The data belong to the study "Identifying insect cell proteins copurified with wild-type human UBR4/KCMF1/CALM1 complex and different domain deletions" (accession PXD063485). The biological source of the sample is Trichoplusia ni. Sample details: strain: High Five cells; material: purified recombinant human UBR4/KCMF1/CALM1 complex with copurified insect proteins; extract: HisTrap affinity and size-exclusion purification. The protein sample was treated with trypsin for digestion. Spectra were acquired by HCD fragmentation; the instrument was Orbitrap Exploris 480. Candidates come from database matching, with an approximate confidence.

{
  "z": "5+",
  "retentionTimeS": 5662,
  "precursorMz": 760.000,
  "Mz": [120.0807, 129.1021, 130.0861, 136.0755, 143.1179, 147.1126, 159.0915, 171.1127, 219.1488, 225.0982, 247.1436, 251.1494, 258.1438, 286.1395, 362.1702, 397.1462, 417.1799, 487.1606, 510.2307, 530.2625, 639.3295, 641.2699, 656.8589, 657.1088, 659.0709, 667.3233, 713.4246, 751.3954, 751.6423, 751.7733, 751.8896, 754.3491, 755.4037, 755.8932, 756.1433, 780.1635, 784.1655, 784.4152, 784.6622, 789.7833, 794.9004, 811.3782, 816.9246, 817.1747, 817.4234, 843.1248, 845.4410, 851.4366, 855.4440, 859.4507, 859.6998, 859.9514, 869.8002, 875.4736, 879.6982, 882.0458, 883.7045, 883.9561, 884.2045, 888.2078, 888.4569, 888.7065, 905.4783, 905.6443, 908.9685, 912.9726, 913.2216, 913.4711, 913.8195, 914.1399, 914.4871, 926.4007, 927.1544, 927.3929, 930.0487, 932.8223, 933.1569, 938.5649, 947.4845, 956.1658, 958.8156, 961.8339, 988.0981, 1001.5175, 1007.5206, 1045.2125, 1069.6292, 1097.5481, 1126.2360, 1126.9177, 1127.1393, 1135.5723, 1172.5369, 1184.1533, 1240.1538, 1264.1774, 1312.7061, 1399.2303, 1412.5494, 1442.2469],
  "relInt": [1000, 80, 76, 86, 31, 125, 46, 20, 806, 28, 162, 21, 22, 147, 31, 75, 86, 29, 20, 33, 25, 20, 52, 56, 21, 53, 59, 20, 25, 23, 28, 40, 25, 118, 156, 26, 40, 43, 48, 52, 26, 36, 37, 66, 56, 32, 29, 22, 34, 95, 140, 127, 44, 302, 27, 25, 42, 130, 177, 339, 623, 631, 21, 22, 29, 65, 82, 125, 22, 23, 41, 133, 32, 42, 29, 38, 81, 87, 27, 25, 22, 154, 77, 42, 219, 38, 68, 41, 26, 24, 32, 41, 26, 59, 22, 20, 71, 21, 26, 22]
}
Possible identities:
* FVDGLMIHSGDPC[+57.0215]NDYVNTATRHVLLRQGVLGIK [0.90]
Mods: carbamidomethylation on C13
Formula: C166H267N49O49S2
Bond coverage: 15 of 33
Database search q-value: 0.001
Observed mass: 3794.964 Da
Fragment annotation: 147.1126 is y(1) | 938.5649 is y(17)²⁺ | 988.0981 is y(18)²⁺ | 659.0709 is y(18)³⁺ | 1069.6292 is y(19)²⁺ | 713.4246 is y(19)³⁺ | 1127.1393 is y(20)²⁺ | 751.7733 is y(20)³⁺ | 1184.1533 is y(21)²⁺ | 789.7833 is y(21)³⁺ | 1264.1774 is y(22)²⁺ | 843.1248 is y(22)³⁺ | 1312.7061 is y(23)²⁺ | 875.4736 is y(23)³⁺ | 913.8195 is y(24)³⁺ | 932.8223 is y(25)³⁺ | 1442.2469 is y(26)²⁺ | 961.8339 is y(26)³⁺ | 1007.5206 is y(27)³⁺ | 1045.2125 is y(28)³⁺ | 247.1436 is b(2) | 362.1702 is b(3) | 1172.5369 is b(11) | 129.1021 is y(1)-H2O | 130.0861 is y(1)-NH3 | 930.0487 is y(17)-NH3²⁺ | 219.1488 is a(2) | 143.1179 is internal-GL-CO | 171.1127 is internal-GL | 225.0982 is internal-HS | 251.1494 is internal-IH | 286.1395 is internal-DGL | 397.1462 is internal-HSGD | 417.1799 is internal-DGLM | 487.1606 is internal-DPC[+57.0215]N | 120.0807 is imm. F | 136.0755 is imm. Y | 933.1569 is y(25)³⁺ 13C